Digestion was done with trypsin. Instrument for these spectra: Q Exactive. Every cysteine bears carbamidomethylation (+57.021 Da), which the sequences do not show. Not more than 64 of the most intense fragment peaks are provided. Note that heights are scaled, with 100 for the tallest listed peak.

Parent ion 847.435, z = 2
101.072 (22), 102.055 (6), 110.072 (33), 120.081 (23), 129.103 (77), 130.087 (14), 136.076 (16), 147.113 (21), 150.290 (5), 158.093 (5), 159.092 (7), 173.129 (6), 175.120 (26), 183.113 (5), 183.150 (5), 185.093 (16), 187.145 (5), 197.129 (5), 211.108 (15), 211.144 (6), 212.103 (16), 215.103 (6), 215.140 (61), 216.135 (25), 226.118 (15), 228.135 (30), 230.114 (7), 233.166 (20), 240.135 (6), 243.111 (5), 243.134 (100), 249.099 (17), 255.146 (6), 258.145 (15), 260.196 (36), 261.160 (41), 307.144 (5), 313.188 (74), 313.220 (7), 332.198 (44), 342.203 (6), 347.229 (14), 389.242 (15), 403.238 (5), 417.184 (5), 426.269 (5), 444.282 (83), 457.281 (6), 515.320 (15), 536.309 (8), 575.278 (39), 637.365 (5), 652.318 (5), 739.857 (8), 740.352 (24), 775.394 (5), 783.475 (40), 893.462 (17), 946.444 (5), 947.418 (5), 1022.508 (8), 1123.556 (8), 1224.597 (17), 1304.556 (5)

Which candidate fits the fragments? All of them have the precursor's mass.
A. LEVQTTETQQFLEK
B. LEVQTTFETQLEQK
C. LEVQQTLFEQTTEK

A.

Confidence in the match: very high
Peak labels: y1 +K at 147.113, y3 +LE at 389.242, y4 +F at 536.309, y7 +TQQ at 893.462, y8 +E at 1022.508, y9 +T at 1123.556, y10 +T at 1224.597, b2 +LE at 243.134, b3 +V at 342.203, y1-H2O at 129.103, y1-NH3 at 130.087, y2-H2O at 258.145, y6-NH3 at 775.394, a2 at 215.140, immonium Q at 101.072, immonium E at 102.055, immonium F at 120.081